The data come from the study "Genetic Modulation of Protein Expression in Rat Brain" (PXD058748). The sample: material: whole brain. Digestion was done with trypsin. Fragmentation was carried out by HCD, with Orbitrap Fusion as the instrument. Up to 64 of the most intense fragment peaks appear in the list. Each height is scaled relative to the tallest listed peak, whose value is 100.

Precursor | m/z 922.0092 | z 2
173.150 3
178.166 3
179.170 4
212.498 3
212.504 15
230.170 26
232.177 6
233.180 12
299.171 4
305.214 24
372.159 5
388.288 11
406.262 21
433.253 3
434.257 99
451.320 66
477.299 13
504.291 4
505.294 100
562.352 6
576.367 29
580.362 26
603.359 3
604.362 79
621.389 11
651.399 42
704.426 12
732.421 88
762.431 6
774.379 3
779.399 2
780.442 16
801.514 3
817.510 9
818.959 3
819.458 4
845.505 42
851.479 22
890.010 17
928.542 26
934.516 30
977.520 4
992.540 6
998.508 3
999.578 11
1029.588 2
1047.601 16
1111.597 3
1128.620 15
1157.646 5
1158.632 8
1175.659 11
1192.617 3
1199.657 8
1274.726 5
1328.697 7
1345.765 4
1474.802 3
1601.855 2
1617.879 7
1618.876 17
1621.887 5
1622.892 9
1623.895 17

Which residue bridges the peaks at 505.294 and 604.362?
The match is valine (V): gap 99.068, residue mass 99.068.

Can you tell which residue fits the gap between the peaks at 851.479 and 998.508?
Delta = 147.029; match: methionine (M) with oxidation (residue mass 147.035).

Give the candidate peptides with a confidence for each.
[TMTpro]-EAVQLM[Oxidation]AEAEK[TMTpro]
Assignment confidence: 99%

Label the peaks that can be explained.
* 451.320 = y1 +K[TMTpro]
* 580.362 = y2 +E
* 651.399 = y3 +A
* 780.442 = y4 +E
* 851.479 = y5 +A
* 998.508 = y6 +M[Oxidation]
* 1111.597 = y7 +L
* 434.257 = b1 +[TMTpro]-E
* 505.294 = b2 +A
* 604.362 = b3 +V
* 732.421 = b4 +Q
* 845.505 = b5 +L
* 992.540 = b6 +M[Oxidation]
* 1192.617 = b8 +AE
* 562.352 = y2-H2O
* 762.431 = y4-H2O
* 934.516 = y6-CH4SO
* 1047.601 = y7-CH4SO
* 1175.659 = y8-CH4SO
* 1274.726 = y9-CH4SO
* 1345.765 = y10-CH4SO
* 928.542 = b6-CH4SO
* 999.578 = b7-CH4SO
* 1128.620 = b8-CH4SO
* 1199.657 = b9-CH4SO
* 1328.697 = b10-CH4SO
* 406.262 = a1
* 477.299 = a2
* 576.367 = a3
* 704.426 = a4
* 817.510 = a5
* 890.010 = precursor-CH4SO^2
* 299.171 = int AVQ
* 305.214 = cleaved tag

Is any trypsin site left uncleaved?
There are none.

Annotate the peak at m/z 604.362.
You are looking at b3 at m/z 604.362, which corresponds to the first 3 residues (EAV), charge 1+.

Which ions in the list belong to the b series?
b1, b2, b3, b4, b5, b6 and b8.